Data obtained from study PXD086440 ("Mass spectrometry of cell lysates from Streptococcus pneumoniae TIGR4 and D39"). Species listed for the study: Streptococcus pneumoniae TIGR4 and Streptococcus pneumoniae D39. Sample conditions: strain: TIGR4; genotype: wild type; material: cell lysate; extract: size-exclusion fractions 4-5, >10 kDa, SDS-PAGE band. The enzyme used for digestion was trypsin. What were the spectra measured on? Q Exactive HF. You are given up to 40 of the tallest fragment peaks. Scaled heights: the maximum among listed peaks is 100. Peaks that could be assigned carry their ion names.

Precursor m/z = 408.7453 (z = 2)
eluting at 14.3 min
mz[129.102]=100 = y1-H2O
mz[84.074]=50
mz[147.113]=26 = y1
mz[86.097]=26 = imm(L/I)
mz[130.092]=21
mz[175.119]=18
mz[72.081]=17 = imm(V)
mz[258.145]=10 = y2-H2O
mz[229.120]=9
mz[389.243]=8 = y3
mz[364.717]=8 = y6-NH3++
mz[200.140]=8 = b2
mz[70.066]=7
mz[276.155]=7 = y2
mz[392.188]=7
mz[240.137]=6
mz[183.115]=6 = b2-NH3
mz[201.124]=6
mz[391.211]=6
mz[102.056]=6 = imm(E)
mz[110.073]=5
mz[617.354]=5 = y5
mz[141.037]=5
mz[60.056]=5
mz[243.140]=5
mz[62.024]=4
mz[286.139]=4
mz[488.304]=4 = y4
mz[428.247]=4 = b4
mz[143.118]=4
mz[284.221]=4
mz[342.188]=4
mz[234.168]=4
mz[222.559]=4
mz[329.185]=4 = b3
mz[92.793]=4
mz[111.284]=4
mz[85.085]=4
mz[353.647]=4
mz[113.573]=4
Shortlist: {"AKEVLEK": "80%"}